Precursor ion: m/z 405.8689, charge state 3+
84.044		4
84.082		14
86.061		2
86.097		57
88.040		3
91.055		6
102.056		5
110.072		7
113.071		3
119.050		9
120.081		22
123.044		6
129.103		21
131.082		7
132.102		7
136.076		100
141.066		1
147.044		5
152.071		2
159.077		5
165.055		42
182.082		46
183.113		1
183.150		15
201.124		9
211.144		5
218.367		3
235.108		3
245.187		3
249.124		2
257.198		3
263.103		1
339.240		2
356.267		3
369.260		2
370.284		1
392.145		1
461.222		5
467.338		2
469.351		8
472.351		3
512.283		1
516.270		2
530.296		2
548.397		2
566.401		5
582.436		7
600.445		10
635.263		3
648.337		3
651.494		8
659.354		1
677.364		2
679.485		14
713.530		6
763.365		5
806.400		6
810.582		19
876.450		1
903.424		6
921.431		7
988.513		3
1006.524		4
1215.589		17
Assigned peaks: 84.044 imm. E-H2O, 84.082 imm. K-NH3, 86.097 imm. L/I, 88.040 imm. D, 102.056 imm. E, 120.081 imm. F, 131.082 a2, 136.076 imm. Y, 141.066 b2-H2O, 159.077 b2, 182.082 y1, 235.108 DF-CO internal, 257.198 KK internal, 263.103 DF internal, 392.145 DFE internal, 461.222 b8++, 512.283 b5-H2O, 530.296 b5, 659.354 b6-H2O, 677.364 b6, 806.400 b7, 903.424 b8-H2O, 921.431 b8, 1215.589 precursor
Best candidate: GTKKDFEDLY
Match probability: 0.99
Molecular formula: C55H82N12O19
Monoisotopic mass: 1214.5819 Da
Error: +2.4 ppm
Share of listed intensity explained: 55%
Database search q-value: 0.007
From protein: Transferrin receptor protein 1 (TFRC, P02786)
Protein's organism: Homo sapiens
Order not fixed by the main ion series: G1-T2, K3-D5

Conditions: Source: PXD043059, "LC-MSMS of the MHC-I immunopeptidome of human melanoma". Sample source (organism): Homo sapiens. The sample: extract: MHC class I immunoprecipitated peptides. Proteolytic digestion was not part of the sample preparation. Instrument for these spectra: orbitrap.